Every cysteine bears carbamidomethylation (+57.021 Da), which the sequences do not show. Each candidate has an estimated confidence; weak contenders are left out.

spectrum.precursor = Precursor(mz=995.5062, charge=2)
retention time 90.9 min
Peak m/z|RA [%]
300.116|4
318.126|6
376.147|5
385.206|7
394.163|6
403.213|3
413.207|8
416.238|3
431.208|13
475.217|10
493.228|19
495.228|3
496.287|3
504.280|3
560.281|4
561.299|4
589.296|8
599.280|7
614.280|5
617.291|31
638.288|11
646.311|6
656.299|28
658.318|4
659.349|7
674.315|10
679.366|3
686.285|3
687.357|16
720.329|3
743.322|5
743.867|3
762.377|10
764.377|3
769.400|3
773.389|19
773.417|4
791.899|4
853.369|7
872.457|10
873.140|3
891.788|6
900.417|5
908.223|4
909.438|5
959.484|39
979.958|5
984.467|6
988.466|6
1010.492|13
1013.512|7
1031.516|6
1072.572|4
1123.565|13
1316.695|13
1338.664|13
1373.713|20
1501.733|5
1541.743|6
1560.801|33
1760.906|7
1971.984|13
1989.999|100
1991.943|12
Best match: ETSLWGPFLSVVNGEQAR (99%)
Modified residues: none | Monoisotopic mass: 1988.9956 Da | Error: +1.1 ppm | Bond coverage: 10 of 17 | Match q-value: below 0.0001 | From protein: Transcobalamin-2 (TCO2, C0H8M3) | Location: 371-388 | Precursor neutral mass: 1988.998 Da
Marked peaks:
mz,ion
300.116,b3-H2O
318.126,b3
413.207,b4-H2O
431.208,b4
560.281,y5
589.296,a5
599.280,b5-H2O
617.291,b5
656.299,b6-H2O
674.315,b6
687.357,y13(2+)
773.389,y7
872.457,y8
900.417,b8-H2O
959.484,y9
1013.512,b9-H2O
1031.516,b9
1072.572,y10
1316.695,b12
1373.713,y13
1989.999,parent

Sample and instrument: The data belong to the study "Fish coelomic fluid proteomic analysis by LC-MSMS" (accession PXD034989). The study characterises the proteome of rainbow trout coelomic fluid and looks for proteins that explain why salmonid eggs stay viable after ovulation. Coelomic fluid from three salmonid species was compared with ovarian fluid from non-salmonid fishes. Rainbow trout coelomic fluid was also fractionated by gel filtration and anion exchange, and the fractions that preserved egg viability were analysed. The peptides come from proteins digested with trypsin. Recorded on timsTOF Pro.